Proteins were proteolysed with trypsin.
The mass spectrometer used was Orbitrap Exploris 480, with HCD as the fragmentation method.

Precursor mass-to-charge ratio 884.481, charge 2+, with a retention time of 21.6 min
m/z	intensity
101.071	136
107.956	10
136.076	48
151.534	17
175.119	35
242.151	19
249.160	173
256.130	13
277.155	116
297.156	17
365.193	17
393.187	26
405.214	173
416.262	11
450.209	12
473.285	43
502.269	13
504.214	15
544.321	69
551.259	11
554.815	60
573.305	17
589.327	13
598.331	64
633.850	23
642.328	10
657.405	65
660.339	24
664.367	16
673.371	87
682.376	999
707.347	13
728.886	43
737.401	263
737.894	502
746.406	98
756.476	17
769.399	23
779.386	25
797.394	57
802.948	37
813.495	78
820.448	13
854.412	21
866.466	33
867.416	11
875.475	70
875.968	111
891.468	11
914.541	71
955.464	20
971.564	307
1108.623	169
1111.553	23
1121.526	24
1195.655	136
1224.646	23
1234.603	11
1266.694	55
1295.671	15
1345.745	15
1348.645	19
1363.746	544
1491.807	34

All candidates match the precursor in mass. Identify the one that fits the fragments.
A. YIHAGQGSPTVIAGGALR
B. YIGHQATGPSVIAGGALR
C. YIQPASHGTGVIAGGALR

YIQPASHGTGVIAGGALR, labeled C. b and y ion matches: 13 for A, 13 for B and 31 for C.

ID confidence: 99%
Fragment annotation: 101.071 (imm. Q); 136.076 (imm. Y); 175.119 (y1); 242.151 (internal IQ); 249.160 (a2); 256.130 (internal PAS); 277.155 (b2); 297.156 (internal QPA); 393.187 (internal PASH); 405.214 (b3); 416.262 (y4); 450.209 (internal PASHG); 473.285 (y5); 502.269 (b4); 544.321 (y6); 551.259 (internal PASHGT); 554.815 (y12(2+)); 573.305 (b5); 589.327 (y13-H2O(2+)); 598.331 (y13(2+)); 633.850 (y14(2+)); 642.328 (b6-H2O); 657.405 (y7); 660.339 (b6); 673.371 (y15-H2O(2+)); 682.376 (y15(2+)); 737.401 (y16-H2O(2+)); 737.894 (y16-NH3(2+)); 746.406 (y16(2+)); 756.476 (y8); 769.399 (a7); 779.386 (b7-H2O); 797.394 (b7); 802.948 (y17(2+)); 813.495 (y9); 854.412 (b8); 875.475 (precursor-H2O(2+)); 875.968 (precursor-NH3(2+)); 914.541 (y10); 955.464 (b9); 971.564 (y11); 1108.623 (y12); 1111.553 (b11); 1195.655 (y13); 1224.646 (b12); 1266.694 (y14); 1295.671 (b13); 1345.745 (y15-H2O); 1363.746 (y15); 1491.807 (y16)